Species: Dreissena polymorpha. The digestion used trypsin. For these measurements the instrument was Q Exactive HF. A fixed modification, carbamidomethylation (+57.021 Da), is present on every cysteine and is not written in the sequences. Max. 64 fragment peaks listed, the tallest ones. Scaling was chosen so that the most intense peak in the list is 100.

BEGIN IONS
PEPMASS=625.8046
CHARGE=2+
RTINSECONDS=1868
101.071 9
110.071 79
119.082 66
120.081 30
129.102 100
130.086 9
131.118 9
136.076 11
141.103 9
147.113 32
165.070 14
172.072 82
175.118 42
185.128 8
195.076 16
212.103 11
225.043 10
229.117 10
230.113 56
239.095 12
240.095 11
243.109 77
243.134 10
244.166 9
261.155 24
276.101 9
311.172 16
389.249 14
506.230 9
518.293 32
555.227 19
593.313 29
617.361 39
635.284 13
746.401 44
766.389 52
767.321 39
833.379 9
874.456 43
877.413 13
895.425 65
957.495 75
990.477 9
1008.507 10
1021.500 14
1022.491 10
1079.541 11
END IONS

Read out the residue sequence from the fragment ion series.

The precursor ion at m/z 625.8046 carries charge 2+, so its neutral mass is 1249.595 Da.

Beginning at water plus a proton (19.018), read the y ions from the C-terminus:
y1 175.118: +156.100 = R
y3 389.249: +214.131 = a gap that could be L/I + T
y4 518.293: +129.044 = E
y5 617.361: +99.068 = V
y6 746.401: +129.040 = E
y7 874.456: +128.055 = Q
y8 1021.500: +147.044 = M(+15.99)
MH+ - last y ion: 229.10 = a gap that could be Q + T

That gives (229.10 Da)M[Oxidation]QEVE(214.131 Da)R; these steps do not settle the rest.

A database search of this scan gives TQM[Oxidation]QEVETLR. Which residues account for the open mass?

229.10: TQ, 229.106 by calculation
214.131: TL, 214.132 by calculation
Whole peptide: calculated 1249.597 Da, measured 1249.595.

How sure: almost certain, 99%
Marked peaks:
  957.495 y8-CH4SO
  230.113 b2
  746.401 y6
  874.456 y7
  175.118 y1
  617.361 y5
  518.293 y4
  389.249 y3
  1021.500 y8
  212.103 b2-H2O
  101.071 immonium Q